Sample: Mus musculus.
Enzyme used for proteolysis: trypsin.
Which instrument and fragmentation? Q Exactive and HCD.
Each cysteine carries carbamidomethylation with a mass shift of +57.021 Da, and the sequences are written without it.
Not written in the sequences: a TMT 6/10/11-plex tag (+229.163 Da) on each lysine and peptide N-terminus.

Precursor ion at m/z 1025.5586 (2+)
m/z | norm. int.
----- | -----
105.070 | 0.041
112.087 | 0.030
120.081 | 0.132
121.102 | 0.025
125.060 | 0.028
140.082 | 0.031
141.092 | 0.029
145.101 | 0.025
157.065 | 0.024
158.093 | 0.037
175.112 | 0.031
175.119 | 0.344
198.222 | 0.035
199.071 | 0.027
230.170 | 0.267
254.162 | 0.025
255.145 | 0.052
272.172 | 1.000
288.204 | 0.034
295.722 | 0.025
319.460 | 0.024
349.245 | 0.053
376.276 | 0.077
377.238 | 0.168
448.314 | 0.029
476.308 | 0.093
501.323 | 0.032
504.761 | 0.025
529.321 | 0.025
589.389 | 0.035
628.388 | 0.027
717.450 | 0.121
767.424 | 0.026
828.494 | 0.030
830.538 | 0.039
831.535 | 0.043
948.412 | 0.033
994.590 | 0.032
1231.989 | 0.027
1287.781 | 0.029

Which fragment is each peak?
ion	m/z
y1	175.119
y2	272.172
b1	377.238
b2	476.308
b3	589.389
b4	717.450
b5	830.538
y1-NH3	158.093
y2-H2O	254.162
y2-NH3	255.145
a1	349.245
a2	448.314
imm(R-NH3)	112.087
imm(F)	120.081
tag ion	230.170

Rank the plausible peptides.
FVLQLLELFDSEDPR
Confidence: confident

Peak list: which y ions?
y1 and y2.